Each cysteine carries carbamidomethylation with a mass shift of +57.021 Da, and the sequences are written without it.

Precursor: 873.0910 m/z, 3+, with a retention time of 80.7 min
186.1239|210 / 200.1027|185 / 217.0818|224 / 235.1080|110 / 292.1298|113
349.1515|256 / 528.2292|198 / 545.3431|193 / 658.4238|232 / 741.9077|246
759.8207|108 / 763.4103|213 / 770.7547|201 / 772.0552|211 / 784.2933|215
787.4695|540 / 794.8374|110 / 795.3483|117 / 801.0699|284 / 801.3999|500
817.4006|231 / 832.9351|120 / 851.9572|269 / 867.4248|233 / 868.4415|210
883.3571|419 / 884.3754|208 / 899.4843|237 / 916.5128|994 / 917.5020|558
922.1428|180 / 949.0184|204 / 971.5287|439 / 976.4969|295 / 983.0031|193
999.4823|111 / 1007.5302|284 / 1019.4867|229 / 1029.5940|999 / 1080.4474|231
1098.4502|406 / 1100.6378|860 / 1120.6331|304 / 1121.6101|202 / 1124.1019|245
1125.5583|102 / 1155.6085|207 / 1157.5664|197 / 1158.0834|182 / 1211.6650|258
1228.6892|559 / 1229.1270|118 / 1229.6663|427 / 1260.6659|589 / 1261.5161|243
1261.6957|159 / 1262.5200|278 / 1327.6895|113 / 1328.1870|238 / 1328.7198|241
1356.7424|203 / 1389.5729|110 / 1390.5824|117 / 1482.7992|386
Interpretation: SESPDHMVSQYQQALEEIERLK (99%)
Mods: none
Chemical formula: C111H177N31O40S
Monoisotopic mass: 2616.2490 Da
Intensity explained: 55%
Backbone bonds with an ion: 14 of 21
Protein: MORC family CW-type zinc finger protein 3 (MORC3, Q14149)
Peak labels:
200.1027,internal QA
217.0818,b2
292.1298,internal QY
545.3431,y4
658.4238,y5
772.0552,y19^3
784.2933,b7
787.4695,y6
794.8374,b14^2
801.0699,y20^3
801.3999,y20^3 13C
867.4248,precursor-17^3
883.3571,b8
899.4843,y7-17
916.5128,y7
917.5020,y15^2
983.0031,y16^2
1029.5940,y8
1080.4474,b10-18
1098.4502,b10
1100.6378,y9
1157.5664,y19^2
1211.6650,y10-17
1228.6892,y10
1261.5161,b11
1262.5200,b11 13C
1356.7424,y11
1389.5729,b12
1390.5824,b12 13C

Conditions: Origin (species): Homo sapiens. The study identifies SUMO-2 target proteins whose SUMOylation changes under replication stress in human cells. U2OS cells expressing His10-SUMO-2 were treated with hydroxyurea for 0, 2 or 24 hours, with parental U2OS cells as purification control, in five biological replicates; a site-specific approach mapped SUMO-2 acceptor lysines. Conditions of this sample: strain: U2OS; treatment: untreated; time: 0 h; extract: His10-SUMO-2 conjugate purification (denaturing). enzyme=trypsin. Fragmentation | HCD.